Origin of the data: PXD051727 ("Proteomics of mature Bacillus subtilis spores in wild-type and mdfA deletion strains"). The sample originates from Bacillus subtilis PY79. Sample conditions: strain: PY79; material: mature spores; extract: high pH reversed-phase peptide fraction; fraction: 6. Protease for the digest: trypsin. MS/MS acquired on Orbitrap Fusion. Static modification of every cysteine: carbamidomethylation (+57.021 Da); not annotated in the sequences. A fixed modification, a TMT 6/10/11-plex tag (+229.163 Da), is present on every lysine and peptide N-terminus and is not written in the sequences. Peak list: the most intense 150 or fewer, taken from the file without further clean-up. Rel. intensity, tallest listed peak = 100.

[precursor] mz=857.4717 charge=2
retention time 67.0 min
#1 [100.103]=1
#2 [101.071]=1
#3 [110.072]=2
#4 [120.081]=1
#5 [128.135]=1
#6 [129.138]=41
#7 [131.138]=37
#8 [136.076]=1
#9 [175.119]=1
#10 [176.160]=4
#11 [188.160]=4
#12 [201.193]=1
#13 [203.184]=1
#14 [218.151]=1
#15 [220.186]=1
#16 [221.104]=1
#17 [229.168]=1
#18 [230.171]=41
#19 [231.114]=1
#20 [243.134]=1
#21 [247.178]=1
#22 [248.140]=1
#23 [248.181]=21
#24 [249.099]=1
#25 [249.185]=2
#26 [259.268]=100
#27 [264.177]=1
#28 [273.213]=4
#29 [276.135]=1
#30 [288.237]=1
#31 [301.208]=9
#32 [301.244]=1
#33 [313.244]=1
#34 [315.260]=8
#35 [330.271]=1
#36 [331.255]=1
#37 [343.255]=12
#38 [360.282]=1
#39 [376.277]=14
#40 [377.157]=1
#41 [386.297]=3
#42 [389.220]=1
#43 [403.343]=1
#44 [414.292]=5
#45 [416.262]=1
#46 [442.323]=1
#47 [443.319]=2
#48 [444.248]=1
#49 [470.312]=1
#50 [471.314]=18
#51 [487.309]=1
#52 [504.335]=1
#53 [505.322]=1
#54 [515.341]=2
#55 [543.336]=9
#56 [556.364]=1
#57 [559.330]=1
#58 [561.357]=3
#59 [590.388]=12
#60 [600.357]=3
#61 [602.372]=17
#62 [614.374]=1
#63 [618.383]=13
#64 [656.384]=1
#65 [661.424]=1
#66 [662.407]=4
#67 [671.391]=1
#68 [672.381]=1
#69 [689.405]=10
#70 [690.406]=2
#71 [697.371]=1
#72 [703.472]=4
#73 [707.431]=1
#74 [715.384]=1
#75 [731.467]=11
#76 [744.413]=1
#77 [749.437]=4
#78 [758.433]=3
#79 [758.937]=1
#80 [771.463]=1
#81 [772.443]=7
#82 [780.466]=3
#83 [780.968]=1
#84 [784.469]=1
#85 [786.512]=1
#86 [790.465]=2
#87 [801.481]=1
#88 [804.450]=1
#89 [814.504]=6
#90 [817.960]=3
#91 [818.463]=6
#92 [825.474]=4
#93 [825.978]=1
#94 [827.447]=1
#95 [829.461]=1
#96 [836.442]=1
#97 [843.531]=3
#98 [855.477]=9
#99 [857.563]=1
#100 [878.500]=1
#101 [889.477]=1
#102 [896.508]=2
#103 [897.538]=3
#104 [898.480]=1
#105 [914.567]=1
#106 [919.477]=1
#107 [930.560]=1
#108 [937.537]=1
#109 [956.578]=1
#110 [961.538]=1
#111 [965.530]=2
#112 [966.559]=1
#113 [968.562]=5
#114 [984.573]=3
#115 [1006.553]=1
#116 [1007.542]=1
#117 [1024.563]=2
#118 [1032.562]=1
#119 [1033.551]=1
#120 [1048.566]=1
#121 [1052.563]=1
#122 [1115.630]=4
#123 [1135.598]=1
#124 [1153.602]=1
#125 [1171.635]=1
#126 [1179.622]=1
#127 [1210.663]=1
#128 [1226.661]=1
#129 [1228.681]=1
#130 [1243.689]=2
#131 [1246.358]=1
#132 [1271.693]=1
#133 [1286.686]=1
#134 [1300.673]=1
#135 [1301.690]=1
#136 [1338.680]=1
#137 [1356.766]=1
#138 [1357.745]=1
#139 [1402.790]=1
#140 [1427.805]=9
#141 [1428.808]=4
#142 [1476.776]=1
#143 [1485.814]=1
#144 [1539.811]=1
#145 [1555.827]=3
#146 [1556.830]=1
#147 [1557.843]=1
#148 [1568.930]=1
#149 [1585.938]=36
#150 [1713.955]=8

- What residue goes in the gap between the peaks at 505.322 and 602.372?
  Difference 97.050, in line with proline (P) (residue mass 97.053).

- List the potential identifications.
  LQFLM[Oxidation]M[Oxidation]SPEK
Chance of being right: 0.99
Other possibilities: -

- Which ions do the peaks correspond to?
  101.071 is Q immonium | 120.081 is F immonium | 128.135 is tag reporter | 129.138 is tag reporter | 131.138 is tag reporter | 230.171 is intact tag | 315.260 is a1 | 343.255 is b1 | 376.277 is y1 | 389.220 is internal QFL | 443.319 is a2 | 471.314 is b2 | 487.309 is y2-H2O | 505.322 is y2 | 590.388 is a3 | 602.372 is y3 | 618.383 is b3 | 671.391 is y4-H2O | 672.381 is y4-NH3 | 689.405 is y4 | 690.406 is y4 iso1 | 703.472 is a4 | 731.467 is b4 | 772.443 is y5-CH4SO | 814.504 is b5-CH4SO | 825.474 is prec-CH4SO²⁺ | 825.978 is prec-CH4SO²⁺ iso1 | 836.442 is y5 | 878.500 is b5 | 919.477 is y6-CH4SO | 961.538 is b6-CH4SO | 1032.562 is y7-CH4SO | 1048.566 is b7-CH4SO